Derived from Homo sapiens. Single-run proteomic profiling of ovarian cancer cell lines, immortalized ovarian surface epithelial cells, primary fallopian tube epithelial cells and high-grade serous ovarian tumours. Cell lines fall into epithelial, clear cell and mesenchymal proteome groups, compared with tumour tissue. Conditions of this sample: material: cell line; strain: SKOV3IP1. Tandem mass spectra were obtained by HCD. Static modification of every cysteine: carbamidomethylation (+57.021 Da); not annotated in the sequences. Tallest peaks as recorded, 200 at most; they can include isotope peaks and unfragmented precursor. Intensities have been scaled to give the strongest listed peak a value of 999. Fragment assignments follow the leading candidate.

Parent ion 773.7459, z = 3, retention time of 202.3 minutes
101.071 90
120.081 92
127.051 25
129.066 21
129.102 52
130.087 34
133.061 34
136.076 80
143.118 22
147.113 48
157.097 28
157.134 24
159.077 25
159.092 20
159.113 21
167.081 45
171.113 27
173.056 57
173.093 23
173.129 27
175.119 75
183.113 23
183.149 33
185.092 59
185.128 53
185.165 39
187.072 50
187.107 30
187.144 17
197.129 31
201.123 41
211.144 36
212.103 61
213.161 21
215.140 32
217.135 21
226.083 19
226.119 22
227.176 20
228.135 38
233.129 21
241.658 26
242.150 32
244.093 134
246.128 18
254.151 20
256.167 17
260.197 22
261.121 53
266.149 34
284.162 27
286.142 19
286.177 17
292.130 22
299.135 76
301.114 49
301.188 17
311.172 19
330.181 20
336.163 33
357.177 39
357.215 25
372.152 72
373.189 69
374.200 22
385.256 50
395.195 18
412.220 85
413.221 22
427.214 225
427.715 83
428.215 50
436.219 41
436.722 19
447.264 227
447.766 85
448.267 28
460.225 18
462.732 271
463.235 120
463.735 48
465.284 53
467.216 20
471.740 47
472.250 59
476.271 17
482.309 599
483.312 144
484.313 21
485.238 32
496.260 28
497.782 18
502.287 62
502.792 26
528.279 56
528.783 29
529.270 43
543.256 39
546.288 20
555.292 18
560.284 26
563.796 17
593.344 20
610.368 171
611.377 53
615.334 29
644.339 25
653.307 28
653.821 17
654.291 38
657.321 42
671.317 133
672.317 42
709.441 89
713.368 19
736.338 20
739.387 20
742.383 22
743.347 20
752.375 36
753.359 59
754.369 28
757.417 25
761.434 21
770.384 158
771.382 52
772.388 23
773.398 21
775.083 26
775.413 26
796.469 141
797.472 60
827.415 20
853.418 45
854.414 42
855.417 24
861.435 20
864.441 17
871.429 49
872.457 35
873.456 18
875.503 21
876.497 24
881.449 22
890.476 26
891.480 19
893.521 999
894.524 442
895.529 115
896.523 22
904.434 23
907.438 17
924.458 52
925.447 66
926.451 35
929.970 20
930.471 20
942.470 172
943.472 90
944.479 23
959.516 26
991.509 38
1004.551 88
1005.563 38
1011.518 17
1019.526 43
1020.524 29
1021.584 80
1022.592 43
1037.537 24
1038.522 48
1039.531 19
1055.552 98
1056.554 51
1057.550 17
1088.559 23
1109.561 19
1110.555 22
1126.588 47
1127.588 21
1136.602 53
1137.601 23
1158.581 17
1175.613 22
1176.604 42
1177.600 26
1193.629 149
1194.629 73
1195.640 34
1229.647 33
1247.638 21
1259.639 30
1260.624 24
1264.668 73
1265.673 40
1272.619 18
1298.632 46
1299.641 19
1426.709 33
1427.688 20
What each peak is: 175.119 y1+, 385.256 y3+, 482.309 y4+, 241.658 y4++, 610.368 y5+, 709.441 y6+, 796.469 y7+, 893.521 y8+, 447.264 y8++, 1021.584 y9+, 1136.602 y10+, 1193.629 y11+, 1264.668 y12+, 212.103 b2+, 299.135 b3+, 543.256 b5+, 671.317 b6+, 770.384 b7+, 871.429 b8+, 942.470 b9+, 1055.552 b10+, 1126.588 b11+, 1298.632 b13+, 1426.709 b14+, 465.284 y4-NH3+, 593.344 y5-NH3+, 875.503 y8-H2O+, 876.497 y8-NH3+, 1004.551 y9-NH3+, 502.287 y9-H2O++, 1175.613 y11-H2O+, 1176.604 y11-NH3+, 1247.638 y12-NH3+, 653.307 b6-H2O+, 654.291 b6-NH3+, 752.375 b7-H2O+, 753.359 b7-NH3+, 853.418 b8-H2O+, 924.458 b9-H2O+, 925.447 b9-NH3+, 1037.537 b10-H2O+, 1038.522 b10-NH3+, 1109.561 b11-NH3+, 129.066 int AG, 157.097 int SP-CO, 157.134 int AL-CO, 159.113 int SV-CO, 167.081 int SP-H2O, 173.056 int GD, 173.093 int TA, 173.129 int VT-CO, 183.113 int VT-H2O, 183.149 int PL-CO, 185.092 int SP, 185.128 int AL, 187.107 int SV, 201.123 int VT, 211.144 int PL, 226.119 int QP, 228.135 int QV, 242.150 int LAG, 244.093 int DQ, 256.167 int ALA, 266.149 int PSV-H2O, 284.162 int PSV, 286.177 int TAL, 301.114 int GDQ, 357.177 int LAGD, 357.215 int TALA, 372.152 int AGDQ, 373.189 int PFQ, 412.220 int QPSV, 644.339 int PFQVTA, 101.071 Q immonium, 120.081 F immonium, 413.221 int QPSV iso1, 447.766 y8++ iso1, 448.267 y8++ iso2, 483.312 y4+ iso1, 484.313 y4+ iso2, 502.792 y9-H2O++ iso1, 611.377 y5+ iso1, 672.317 b6+ iso1, 754.369 b7-NH3+ iso1, 771.382 b7+ iso1, 772.388 b7+ iso2, 773.398 b7+ iso3, 797.472 y7+ iso1, 854.414 b8-H2O+ iso1, 855.417 b8-H2O+ iso2, 894.524 y8+ iso1, 895.529 y8+ iso2, 926.451 b9-NH3+ iso1, 943.472 b9+ iso1, 944.479 b9+ iso2, 1005.563 y9-NH3+ iso1, 1022.592 y9+ iso1, 1039.531 b10-NH3+ iso1, 1056.554 b10+ iso1, 1057.550 b10+ iso2, 1127.588 b11+ iso1, 1137.601 y10+ iso1, 1177.600 y11-NH3+ iso1, 1194.629 y11+ iso1, 1195.640 y11+ iso2, 1265.673 y12+ iso1, 1299.641 b13+ iso1
Peptide call: PNSPFQVTALAGDQPSVQPPLR, probability 99%
Modifications: none | Elemental formula: C103H163N29O32 | Calculated monoisotopic mass: 2318.2019 Da | Precursor error: +6.0 ppm | Intensity explained: 71% | Bond coverage: 18 of 21 | Protein's organism: Homo sapiens